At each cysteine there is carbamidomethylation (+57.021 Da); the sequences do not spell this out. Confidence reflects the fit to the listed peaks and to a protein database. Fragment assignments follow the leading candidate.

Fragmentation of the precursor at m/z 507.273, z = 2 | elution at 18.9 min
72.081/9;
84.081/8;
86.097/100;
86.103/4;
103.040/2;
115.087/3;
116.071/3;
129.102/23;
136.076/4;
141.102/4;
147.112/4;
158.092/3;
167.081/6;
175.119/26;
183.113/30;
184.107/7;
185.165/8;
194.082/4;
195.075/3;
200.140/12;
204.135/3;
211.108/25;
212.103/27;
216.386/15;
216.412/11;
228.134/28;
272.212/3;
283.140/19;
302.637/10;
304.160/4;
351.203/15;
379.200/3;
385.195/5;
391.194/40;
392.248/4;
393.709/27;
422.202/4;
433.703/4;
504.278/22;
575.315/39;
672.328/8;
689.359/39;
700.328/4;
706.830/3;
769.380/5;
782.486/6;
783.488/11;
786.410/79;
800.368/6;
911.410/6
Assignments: {"imm L/I": 86.097, "y1-NH3": 158.092, "y1": 175.119, "int NP-CO": 184.107, "a2": 200.140, "b2-NH3": 211.108, "int NP": 212.103, "b2": 228.134, "int PNA": 283.140, "y2": 304.160, "y7-NH3^2": 385.195, "y3": 391.194, "y7^2": 393.709, "b4-NH3": 422.202, "y4": 504.278, "y5": 575.315, "y6-NH3": 672.328, "y6": 689.359, "y7-NH3": 769.380, "y7": 786.410}
Candidate peptides: {"LNPNAISER": "confident, 99%"}
Chemical formula: C42H72N14O15
Explained intensity: 70%
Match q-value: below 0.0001
Protein: Ribosomal protein l4 (EmuJ_000860300, A0A068YFM2)
Protein positions: 411-419
Taxon: Echinococcus multilocularis
Order not shown by the fragments: L1-N2

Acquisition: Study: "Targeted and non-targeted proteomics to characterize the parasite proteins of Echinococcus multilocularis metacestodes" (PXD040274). Organism: Echinococcus multilocularis. The study characterises the proteome of in vitro grown Echinococcus multilocularis metacestodes, comparing vesicle tissue, vesicle fluid and conditioned culture medium, plus vesicle fluid from infected mice, and uses targeted proteomics to follow uptake of HA-tagged antigen B subunits. Digestion: trypsin. Fragmentation technique: HCD.